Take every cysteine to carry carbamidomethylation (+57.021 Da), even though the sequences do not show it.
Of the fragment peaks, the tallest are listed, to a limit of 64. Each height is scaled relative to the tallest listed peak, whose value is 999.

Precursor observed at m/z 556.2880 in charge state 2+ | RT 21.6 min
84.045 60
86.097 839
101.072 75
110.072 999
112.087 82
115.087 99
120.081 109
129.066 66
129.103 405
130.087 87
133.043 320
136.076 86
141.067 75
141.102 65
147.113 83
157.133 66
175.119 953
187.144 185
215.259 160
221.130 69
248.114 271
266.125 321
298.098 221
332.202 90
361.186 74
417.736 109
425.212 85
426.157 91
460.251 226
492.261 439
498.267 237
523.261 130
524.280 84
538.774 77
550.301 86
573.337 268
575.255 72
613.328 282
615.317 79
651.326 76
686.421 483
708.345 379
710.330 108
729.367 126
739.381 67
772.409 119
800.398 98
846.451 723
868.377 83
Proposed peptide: GAHCLIVADR, probability 99%
Mass error: +0.9 ppm
Explained intensity: 62%
Bond coverage: 7 of 9
Order taken from the database: G1-A2, A8-D9
Peak labels:
- immonium L/I, 86.10
- a2+, 101.07
- immonium H, 110.07
- immonium R-NH3, 112.09
- b2+, 129.07
- immonium C(cam), 133.04
- y1+, 175.12
- b3-H2O+, 248.11
- b3+, 266.13
- int(HC), 298.10
- y3+, 361.19
- b4+, 426.16
- y4+, 460.25
- y8++, 492.26
- y5+, 573.34
- y6+, 686.42
- y7+, 846.45

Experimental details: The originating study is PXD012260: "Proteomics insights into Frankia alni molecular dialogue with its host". The origin of the sample is Frankia alni ACN14a. Recorded for this sample: strain: ACN14a. Digested with trypsin. Instrument used: Q Exactive.